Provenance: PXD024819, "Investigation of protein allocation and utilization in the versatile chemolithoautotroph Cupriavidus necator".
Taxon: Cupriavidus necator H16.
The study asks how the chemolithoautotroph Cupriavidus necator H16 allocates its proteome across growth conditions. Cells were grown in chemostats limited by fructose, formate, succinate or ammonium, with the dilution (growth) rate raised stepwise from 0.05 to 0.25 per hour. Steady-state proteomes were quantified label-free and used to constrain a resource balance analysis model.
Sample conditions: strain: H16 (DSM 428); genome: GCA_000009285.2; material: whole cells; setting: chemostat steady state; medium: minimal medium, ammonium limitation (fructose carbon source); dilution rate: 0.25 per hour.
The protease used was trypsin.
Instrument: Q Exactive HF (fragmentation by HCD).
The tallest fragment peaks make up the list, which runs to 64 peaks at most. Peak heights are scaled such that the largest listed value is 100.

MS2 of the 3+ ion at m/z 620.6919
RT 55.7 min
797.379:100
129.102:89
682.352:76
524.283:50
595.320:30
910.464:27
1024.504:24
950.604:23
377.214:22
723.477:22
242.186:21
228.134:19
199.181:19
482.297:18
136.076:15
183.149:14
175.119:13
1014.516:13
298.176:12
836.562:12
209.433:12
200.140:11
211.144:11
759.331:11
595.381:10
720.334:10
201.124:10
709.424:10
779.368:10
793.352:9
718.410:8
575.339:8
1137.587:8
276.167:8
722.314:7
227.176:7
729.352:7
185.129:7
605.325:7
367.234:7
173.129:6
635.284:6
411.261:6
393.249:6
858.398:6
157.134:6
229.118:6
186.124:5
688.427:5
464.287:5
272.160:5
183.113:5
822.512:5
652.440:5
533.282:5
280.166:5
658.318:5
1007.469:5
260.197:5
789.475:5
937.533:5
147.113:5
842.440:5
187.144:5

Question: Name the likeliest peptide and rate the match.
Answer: LKPLSLALNLDSAFTTR
Probability correct: 0.99

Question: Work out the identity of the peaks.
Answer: [(175.119, "y1"), (276.167, "y2"), (377.214, "y3"), (524.283, "y4"), (595.320, "y5"), (682.352, "y6"), (797.379, "y7"), (910.464, "y8"), (1024.504, "y9"), (1137.587, "y10"), (242.186, "b2"), (652.440, "b6"), (723.477, "b7"), (836.562, "b8"), (950.604, "b9"), (779.368, "y7-H2O"), (157.134, "int(LA-CO)"), (173.129, "int(LS-CO)"), (183.113, "int(LS-H2O)"), (183.149, "int(PL-CO)"), (185.129, "int(LA)"), (200.140, "int(LN-CO)"), (201.124, "int(LS)"), (211.144, "int(PL)"), (228.134, "int(LN)"), (229.118, "int(LD)"), (272.160, "int(SLA)"), (280.166, "int(PLS-H2O)"), (298.176, "int(PLS)"), (411.261, "int(PLSL)"), (482.297, "int(PLSLA)"), (595.381, "int(PLSLAL)")]

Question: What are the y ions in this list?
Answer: y1, y2, y3, y4, y5, y6, y7, y8, y9 and y10.

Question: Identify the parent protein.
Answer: Glucose-6-phosphate 1-dehydrogenase (zwf1, Q0KEV4), residues 404 to 420.